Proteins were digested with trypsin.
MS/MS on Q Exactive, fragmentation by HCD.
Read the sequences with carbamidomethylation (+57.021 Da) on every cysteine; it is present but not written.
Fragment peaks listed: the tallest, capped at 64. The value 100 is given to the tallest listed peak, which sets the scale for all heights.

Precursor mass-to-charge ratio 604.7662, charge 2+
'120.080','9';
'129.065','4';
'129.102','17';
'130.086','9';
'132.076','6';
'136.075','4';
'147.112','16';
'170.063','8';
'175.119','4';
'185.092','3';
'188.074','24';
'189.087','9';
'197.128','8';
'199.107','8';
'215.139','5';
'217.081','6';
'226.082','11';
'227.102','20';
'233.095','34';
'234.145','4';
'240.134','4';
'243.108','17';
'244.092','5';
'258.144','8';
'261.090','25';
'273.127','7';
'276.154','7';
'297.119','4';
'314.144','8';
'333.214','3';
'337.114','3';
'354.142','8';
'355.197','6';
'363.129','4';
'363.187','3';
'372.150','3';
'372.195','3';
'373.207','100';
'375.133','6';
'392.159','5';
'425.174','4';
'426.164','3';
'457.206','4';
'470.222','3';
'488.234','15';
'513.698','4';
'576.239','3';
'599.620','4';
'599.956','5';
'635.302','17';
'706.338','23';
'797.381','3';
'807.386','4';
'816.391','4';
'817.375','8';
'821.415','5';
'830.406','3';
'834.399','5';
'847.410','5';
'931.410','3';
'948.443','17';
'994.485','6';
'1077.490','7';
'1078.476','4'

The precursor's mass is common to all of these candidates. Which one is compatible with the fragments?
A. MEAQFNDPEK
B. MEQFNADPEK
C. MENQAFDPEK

(C)
Matching b and y ions: 7 for A, 7 for B and 11 for C.

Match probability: 99%
Annotation: 120.080 [imm F], 129.102 [y(1)-H2O+], 130.086 [y(1)-NH3+], 147.112 [y(1)+], 199.107 [internal PE-CO], 226.082 [internal EN-H2O], 227.102 [internal PE], 233.095 [a(2)+], 243.108 [internal NQ], 244.092 [internal EN], 258.144 [y(2)-H2O+], 261.090 [b(2)+], 276.154 [y(2)+], 314.144 [internal NQA], 354.142 [internal ENQ-H2O], 355.197 [y(3)-H2O+], 372.150 [internal ENQ], 373.207 [y(3)+], 375.133 [b(3)+], 470.222 [y(4)-H2O+], 488.234 [y(4)+], 635.302 [y(5)+], 706.338 [y(6)+], 816.391 [y(7)-H2O+], 817.375 [y(7)-NH3+], 834.399 [y(7)+], 931.410 [y(8)-NH3+], 948.443 [y(8)+], 1077.490 [y(9)+]